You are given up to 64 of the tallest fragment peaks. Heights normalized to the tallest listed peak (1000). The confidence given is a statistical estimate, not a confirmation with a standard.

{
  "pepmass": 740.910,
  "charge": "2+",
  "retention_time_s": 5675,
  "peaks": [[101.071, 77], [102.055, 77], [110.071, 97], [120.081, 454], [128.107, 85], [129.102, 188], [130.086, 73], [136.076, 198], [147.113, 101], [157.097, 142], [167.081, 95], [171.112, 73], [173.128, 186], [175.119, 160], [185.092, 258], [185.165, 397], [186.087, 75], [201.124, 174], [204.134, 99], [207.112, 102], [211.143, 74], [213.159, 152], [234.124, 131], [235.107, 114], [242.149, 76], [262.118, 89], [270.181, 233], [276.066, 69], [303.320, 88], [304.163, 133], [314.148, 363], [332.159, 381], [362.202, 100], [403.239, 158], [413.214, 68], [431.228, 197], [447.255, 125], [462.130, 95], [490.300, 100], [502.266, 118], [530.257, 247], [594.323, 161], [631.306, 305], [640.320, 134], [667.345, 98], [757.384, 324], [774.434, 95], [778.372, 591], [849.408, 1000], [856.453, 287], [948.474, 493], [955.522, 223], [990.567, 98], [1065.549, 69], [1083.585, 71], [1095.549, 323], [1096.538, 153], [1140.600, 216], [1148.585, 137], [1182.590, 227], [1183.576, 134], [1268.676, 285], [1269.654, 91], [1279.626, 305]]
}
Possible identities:
  VLGAGQVVYFGSVGK (0.99)
PTMs: none
Share of listed intensity explained: 32%
Backbone bonds with an ion: 11 of 14
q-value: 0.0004
Measured neutral mass: 1479.805 Da
Stretches of unproven order: V1-L2, G11-V13
Peak assignments: imm. Q 101.07 | imm. F 120.08 | y1-H2O 129.10 | y1-NH3 130.09 | imm. Y 136.08 | y1 147.11 | a2 185.17 | int. GAG 186.09 | y2 204.13 | b2 213.16 | int. LGA 242.15 | b3 270.18 | int. GAGQ 314.15 | y5 447.26 | y6 594.32 | y7 757.38 | y8 856.45 | y9 955.52 | y10 1083.59 | y11 1140.60

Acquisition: Protein cleavage by trypsin. The method of fragmentation was HCD.